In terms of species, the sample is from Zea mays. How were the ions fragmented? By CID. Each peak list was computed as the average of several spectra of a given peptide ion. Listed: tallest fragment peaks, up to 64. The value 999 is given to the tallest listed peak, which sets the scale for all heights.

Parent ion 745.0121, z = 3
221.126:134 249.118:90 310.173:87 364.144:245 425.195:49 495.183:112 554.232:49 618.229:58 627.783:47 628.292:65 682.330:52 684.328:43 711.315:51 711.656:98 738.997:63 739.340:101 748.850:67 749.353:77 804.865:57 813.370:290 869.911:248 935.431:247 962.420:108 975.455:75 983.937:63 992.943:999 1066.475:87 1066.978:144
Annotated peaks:
310.173: y2+
425.195: y3+
554.232: y4+
682.330: y5+
627.783: y10++
684.328: y11++
748.850: y12++
813.370: y13++
869.911: y14++
935.431: y15++
992.943: y16++
1066.475: y17++
711.315: y17+++
249.118: b2+
364.144: b3+
495.183: b4+
962.420: b16++
983.937: y16-H2O++
221.126: a2+
738.997: p-H2O+++
628.292: y10++ isotope
711.656: y17+++ isotope
739.340: p-H2O+++ isotope
749.353: y12++ isotope
1066.978: y17++ isotope
Leading candidate: TFDMIEEIAEKEDKEDYK 0.99
Mods: none
Molecular formula: C97H149N21O37S
Theoretical neutral mass: 2232.0144 Da
Share of listed intensity explained: 95%
Bond coverage: 12 of 17